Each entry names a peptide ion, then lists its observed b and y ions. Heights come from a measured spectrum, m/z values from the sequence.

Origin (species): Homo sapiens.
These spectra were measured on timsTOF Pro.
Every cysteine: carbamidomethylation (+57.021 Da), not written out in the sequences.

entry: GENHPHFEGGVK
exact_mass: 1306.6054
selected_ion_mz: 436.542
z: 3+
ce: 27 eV
MZ: [303.20, 360.22, 387.20, 410.18, 435.73, 489.27, 503.21, 504.26, 535.23, 561.28, 625.80, 636.34, 672.28, 773.39, 870.45, 1062.44]
y: [433, 313, 513, 613, 927, 407, 894, 553, 493, 293, 600, 606, 887, 673, 1000, 147]
ion: ["y3", "y4", "y7++", "b7++", "y8++", "y5", "b9++", "y9++", "b5", "y10++", "y11++", "y6", "b6", "y7", "y8", "b10"]

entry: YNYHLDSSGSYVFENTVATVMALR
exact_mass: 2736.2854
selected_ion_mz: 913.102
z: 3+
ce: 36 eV
MZ: [359.24, 490.28, 578.24, 589.35, 602.82, 644.27, 690.40, 693.80, 761.43, 767.34, 806.35, 860.50, 888.88, 893.38, 939.40, 961.55, 980.41, 1075.59, 1124.46, 1204.64, 1287.53, 1287.62, 1386.60, 1533.66]
y: [669, 208, 604, 520, 474, 559, 773, 559, 513, 662, 338, 468, 916, 708, 390, 403, 961, 597, 461, 377, 383, 1000, 493, 65]
ion: ["y3", "y4", "b4", "y5", "y11++", "b11++", "y6", "b12++", "y7", "b13++", "b6", "y8", "b15++", "b7", "b16++", "y9", "b8", "y10", "b10", "y11", "b11", "y23++", "b12", "b13"]

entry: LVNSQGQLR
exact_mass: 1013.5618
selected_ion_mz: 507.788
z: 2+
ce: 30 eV
MZ: [416.26, 473.28, 601.34, 688.37, 802.42, 901.48]
y: [326, 184, 192, 232, 1000, 189]
ion: ["y3", "y4", "y5", "y6", "y7", "y8"]

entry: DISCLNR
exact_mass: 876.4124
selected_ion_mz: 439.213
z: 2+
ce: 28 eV
MZ: [289.16, 402.25, 476.18, 562.28, 649.31, 762.39]
y: [487, 278, 274, 560, 1000, 278]
ion: ["y2", "y3", "b4", "y4", "y5", "y6"]

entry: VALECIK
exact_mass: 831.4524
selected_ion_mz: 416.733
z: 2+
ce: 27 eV
MZ: [420.23, 549.27, 573.27, 662.35, 733.39]
y: [213, 281, 519, 594, 1000]
ion: ["y3", "y4", "b5", "y5", "y6"]

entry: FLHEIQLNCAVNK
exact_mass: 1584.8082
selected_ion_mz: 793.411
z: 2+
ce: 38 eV
MZ: [398.22, 527.26, 640.35, 705.33, 768.40, 818.42, 881.49, 995.53, 1059.56, 1325.66, 1325.67]
y: [1000, 752, 444, 795, 496, 162, 684, 496, 521, 504, 350]
ion: ["b3", "b4", "b5", "y6", "b6", "y7", "b7", "b8", "y9", "y11", "b11"]

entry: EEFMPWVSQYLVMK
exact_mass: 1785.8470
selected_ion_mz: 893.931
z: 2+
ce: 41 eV
MZ: [259.09, 377.22, 406.16, 490.31, 537.20, 781.43, 868.46, 919.40, 967.53, 1153.61, 1250.66]
y: [570, 532, 696, 316, 1000, 266, 551, 260, 665, 374, 380]
ion: ["b2", "y3", "b3", "y4", "b4", "y6", "y7", "b7", "y8", "y9", "y10"]

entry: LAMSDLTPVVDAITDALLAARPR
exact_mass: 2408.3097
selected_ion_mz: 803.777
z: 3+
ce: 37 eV
MZ: [316.17, 403.20, 499.31, 518.23, 631.31, 634.38, 683.43, 691.89, 732.36, 741.43, 790.96, 796.52, 829.41, 839.49, 867.55, 890.01, 946.55, 1004.07, 1047.58, 1083.63, 1113.10, 1148.62, 1196.71, 1267.75]
y: [262, 273, 352, 270, 363, 389, 266, 457, 341, 337, 472, 169, 270, 1000, 543, 375, 240, 344, 700, 311, 285, 232, 183, 236]
ion: ["b3", "b4", "y4", "b5", "b6", "y12++", "y6", "y13++", "b7", "y14++", "y15++", "y7", "b8", "y16++", "y8", "y17++", "y18++", "y19++", "y20++", "y10", "y21++", "y22++", "y11", "y12"]

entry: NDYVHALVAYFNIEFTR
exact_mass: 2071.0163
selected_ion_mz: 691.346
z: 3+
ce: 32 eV
MZ: [492.21, 492.25, 552.28, 665.36, 700.30, 779.40, 790.91, 813.39, 912.46, 983.49, 1089.54, 1146.56, 1160.57]
y: [415, 481, 645, 317, 202, 1000, 514, 268, 279, 262, 524, 126, 219]
ion: ["b4", "b9++", "y4", "y5", "b6", "y6", "y13++", "b7", "b8", "b9", "y8", "b10", "y9"]

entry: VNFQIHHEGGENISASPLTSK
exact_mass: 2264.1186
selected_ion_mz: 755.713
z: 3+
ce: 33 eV
MZ: [503.25, 632.36, 681.81, 703.40, 738.35, 739.39, 781.87, 790.43, 952.98, 1083.53, 1119.53]
y: [752, 582, 1000, 397, 879, 270, 674, 475, 724, 326, 369]
ion: ["b8++", "y6", "b12++", "y7", "b13++", "b6", "b14++", "y8", "y18++", "y20++", "b10"]

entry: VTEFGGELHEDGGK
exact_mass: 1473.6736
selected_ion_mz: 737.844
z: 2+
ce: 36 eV
MZ: [261.16, 330.17, 376.18, 505.23, 642.28, 720.32, 755.37, 884.41, 941.43, 998.45, 1099.51, 1145.52, 1274.56, 1375.61]
y: [244, 885, 939, 679, 664, 611, 1000, 779, 473, 824, 511, 794, 344, 649]
ion: ["y3", "b3", "y4", "y5", "y6", "b7", "y7", "y8", "y9", "y10", "b10", "y11", "y12", "y13"]

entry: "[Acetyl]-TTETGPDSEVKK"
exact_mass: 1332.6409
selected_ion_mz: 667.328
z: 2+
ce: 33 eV
MZ: [374.28, 475.20, 590.35, 705.38, 802.43, 859.45, 960.50, 1089.54]
y: [754, 746, 1000, 574, 779, 959, 795, 836]
ion: ["y3", "b4", "y5", "y6", "y7", "y8", "y9", "y10"]

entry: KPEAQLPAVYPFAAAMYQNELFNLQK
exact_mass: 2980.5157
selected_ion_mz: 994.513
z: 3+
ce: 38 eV
MZ: [388.26, 502.30, 549.30, 648.83, 649.37, 706.88, 742.40, 749.87, 762.45, 777.92, 785.39, 835.47, 843.44, 891.49, 924.97, 934.54, 1005.54, 1097.60, 1110.54, 1133.59, 1158.08, 1167.09, 1214.62, 1240.62, 1296.66, 1427.70, 1498.74, 1685.87]
y: [643, 295, 502, 396, 589, 362, 1000, 561, 106, 280, 739, 440, 411, 140, 570, 261, 111, 338, 584, 430, 169, 343, 391, 111, 396, 63, 184, 280]
ion: ["y3", "y4", "b10++", "y10++", "y5", "b13++", "b14++", "y12++", "y6", "b15++", "y13++", "b8", "b16++", "y7", "b17++", "b9", "y8", "b10", "b20++", "y9", "y20++", "b21++", "y21++", "b22++", "y10", "y11", "y12", "b16"]

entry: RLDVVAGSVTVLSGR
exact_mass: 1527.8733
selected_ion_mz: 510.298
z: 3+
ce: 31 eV
MZ: [270.19, 319.17, 385.22, 399.73, 432.26, 484.29, 531.32, 583.36, 632.37, 654.39, 711.41, 731.44, 798.45, 818.47, 875.49, 946.53, 998.56, 1097.63]
y: [349, 395, 769, 424, 189, 349, 748, 1000, 298, 441, 265, 319, 630, 177, 370, 84, 403, 189]
ion: ["b2", "y3", "b3", "b8++", "y4", "b4", "y5", "b5", "y6", "b6", "b7", "y7", "b8", "y8", "y9", "y10", "b10", "b11"]